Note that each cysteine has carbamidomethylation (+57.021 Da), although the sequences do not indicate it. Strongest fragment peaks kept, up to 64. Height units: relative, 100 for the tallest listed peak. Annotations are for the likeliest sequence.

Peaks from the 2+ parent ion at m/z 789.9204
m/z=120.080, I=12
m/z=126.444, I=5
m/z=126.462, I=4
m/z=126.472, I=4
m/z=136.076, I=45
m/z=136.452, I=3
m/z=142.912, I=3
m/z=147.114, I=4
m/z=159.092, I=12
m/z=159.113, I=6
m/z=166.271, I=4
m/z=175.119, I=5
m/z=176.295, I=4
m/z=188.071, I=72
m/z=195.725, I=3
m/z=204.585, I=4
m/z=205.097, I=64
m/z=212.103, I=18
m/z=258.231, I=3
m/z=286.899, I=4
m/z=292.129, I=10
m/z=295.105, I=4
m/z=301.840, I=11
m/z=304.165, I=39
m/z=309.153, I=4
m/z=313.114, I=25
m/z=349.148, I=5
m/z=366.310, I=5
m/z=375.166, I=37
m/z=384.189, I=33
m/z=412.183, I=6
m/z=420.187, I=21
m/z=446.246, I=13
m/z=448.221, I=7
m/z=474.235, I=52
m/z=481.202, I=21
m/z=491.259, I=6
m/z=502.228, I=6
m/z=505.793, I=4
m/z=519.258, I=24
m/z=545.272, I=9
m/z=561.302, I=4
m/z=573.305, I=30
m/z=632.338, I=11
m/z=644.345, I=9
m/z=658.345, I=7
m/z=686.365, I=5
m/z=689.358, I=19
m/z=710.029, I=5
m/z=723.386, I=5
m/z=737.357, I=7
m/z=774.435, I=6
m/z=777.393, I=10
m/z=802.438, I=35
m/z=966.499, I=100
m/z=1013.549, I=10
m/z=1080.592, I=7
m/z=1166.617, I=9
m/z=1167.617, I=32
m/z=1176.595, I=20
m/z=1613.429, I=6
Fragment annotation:
imm(Y): 136.076
imm(W): 159.092
y1: 205.097
b3: 292.129
y2: 304.165
int(GYQ): 349.148
int(PNY): 375.166
b4: 420.187
int(GYQV): 448.221
int(PNYV): 474.235
a5: 491.259
b5-NH3: 502.228
b5: 519.258
int(PNYVV): 573.305
b6: 632.338
b7: 689.358
y6: 777.393
b8: 802.438
b10: 1013.549
b11: 1176.595
Sequence: AGYQVIGLPNYVVW (prob. 0.99)
Modified residues: none
Chemical formula: C77H111N17O19
Bond coverage: 10 of 13
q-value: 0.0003
From protein: ANP1 protein (SMACR_05540, A0A8S8ZTX1)
Taxon: Sordaria macrospora

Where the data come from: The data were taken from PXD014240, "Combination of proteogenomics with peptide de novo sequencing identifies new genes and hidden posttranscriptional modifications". Species: Sordaria macrospora. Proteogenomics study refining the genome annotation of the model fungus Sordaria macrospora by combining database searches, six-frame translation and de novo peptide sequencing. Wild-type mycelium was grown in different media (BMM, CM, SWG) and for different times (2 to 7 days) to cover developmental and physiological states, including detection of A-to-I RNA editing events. The proteins were cleaved with trypsin.